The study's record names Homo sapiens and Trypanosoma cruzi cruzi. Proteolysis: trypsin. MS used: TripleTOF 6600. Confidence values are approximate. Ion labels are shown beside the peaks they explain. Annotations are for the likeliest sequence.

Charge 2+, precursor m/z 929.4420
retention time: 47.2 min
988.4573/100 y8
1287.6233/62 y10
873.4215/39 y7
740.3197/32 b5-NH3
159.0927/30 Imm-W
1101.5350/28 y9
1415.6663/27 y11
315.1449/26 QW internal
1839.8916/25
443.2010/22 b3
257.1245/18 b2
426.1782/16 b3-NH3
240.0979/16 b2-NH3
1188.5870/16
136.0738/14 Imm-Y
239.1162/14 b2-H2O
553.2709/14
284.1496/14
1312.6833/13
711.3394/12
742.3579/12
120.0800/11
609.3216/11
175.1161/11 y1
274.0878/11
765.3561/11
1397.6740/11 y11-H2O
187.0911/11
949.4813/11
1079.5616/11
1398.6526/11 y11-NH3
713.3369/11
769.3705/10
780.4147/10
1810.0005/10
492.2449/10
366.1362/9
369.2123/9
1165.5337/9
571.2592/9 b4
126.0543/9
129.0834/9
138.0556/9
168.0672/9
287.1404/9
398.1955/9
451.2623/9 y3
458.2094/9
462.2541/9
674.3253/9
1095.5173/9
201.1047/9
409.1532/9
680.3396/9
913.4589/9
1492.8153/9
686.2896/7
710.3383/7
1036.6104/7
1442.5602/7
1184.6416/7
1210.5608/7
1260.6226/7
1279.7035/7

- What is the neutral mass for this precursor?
  By the relation M = (m/z − 1.00728) × 2, M is 1856.869 Da.

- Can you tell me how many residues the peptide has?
  It has 14 residues.

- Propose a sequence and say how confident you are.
  QQWQWIDGAMYLYR
Confidence: 0.99

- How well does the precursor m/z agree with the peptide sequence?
  Theoretical m/z = 929.4407, thus error = +1.4 ppm.

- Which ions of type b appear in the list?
  b2, b3 and b4.

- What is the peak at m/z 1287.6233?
  The annotation at m/z 1287.6233 is y10, which stands for the last 10 residues (WIDGAMYLYR), charge 1+.

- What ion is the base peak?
  The annotation at m/z 988.4573 is y8, which stands for the last 8 residues (DGAMYLYR), charge 1+.